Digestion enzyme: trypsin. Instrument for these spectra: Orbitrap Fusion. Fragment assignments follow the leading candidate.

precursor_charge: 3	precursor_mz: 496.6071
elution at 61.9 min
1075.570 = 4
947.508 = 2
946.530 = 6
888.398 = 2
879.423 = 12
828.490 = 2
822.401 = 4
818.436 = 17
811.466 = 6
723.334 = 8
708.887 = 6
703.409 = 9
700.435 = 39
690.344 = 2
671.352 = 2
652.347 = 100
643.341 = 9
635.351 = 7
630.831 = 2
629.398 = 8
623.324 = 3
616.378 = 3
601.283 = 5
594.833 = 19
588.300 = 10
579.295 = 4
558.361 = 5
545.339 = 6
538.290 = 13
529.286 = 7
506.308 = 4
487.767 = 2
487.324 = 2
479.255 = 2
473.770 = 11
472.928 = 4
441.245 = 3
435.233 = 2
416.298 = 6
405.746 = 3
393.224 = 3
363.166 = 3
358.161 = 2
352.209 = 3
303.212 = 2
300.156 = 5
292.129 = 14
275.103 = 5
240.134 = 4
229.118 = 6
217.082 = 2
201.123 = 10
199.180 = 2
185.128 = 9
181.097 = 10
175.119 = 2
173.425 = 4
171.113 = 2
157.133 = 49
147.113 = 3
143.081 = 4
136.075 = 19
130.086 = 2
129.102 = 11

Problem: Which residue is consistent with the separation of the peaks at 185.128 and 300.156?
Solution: The difference is 115.028, which corresponds to aspartate (D), residue mass 115.027.

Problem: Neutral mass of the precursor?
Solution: With 1.00728 as the proton mass, (m/z − 1.00728) × 3 = 1486.799 Da.

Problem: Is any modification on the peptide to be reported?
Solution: No, nothing to report.

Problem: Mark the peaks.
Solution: y1 +K (147.11); y2 +R (303.21); y3 +L (416.30); y4 +E (545.34); y5 +A (616.38); y6 +S (703.41); y6²⁺ (352.21); y7 +D (818.44); y8 +K (946.53); y8²⁺ (473.77); y9 +E (1075.57); y9²⁺ (538.29); y10²⁺ +L (594.83); y11²⁺ +D (652.35); y11³⁺ (435.23); y12²⁺ +I (708.89); y12³⁺ (472.93); b2 +AI (185.13); b3 +D (300.16); b12²⁺ (671.35); y1-H2O (129.10); y1-NH3 (130.09); y9-H2O²⁺ (529.29); y11-H2O²⁺ (643.34); a2 (157.13); internal ID-CO (201.12); internal ID (229.12); internal DLE (358.16)

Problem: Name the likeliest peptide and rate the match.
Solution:
1. AIDLEKDSAELRK [0.99]